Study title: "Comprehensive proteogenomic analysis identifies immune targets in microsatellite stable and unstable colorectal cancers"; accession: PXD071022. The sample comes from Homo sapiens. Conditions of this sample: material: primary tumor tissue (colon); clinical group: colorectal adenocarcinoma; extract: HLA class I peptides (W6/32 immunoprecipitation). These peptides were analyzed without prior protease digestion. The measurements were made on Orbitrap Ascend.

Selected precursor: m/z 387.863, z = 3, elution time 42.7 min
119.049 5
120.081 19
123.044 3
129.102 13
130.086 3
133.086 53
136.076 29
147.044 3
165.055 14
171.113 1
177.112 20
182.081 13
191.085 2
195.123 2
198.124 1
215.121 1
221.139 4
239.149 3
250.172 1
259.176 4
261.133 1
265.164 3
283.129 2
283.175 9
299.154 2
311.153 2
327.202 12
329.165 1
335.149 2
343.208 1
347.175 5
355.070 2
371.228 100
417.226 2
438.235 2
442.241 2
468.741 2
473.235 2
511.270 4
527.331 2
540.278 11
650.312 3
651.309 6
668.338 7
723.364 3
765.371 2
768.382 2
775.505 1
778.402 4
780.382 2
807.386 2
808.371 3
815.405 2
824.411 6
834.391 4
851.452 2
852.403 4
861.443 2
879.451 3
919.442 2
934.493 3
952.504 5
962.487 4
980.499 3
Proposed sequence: KSMFQRTTY (99%)
Chemical formula: C51H80N14O15S; Share of listed intensity explained: 27%; Bond coverage: 6 of 8; From protein: Eukaryotic translation initiation factor 3 subunit L (EIF3L, Q9Y262); Residues: 347-355; Species: Homo sapiens; Measured neutral mass: 1160.567 Da; Residues whose order the peaks leave open: K1-M3
Peak labels: 120.081 [Imm-F]; 136.076 [Imm-Y]; 182.081 [y1]; 198.124 [b2-H2O]; 283.129 [y2]; 329.165 [b3-H2O]; 347.175 [b3]; 540.278 [y4]; 651.309 [y5-NH3]; 668.338 [y5]; 778.402 [b6]; 815.405 [y6]; 851.452 [a7]; 861.443 [b7-H2O]; 879.451 [b7]; 952.504 [a8]; 962.487 [b8-H2O]; 980.499 [b8]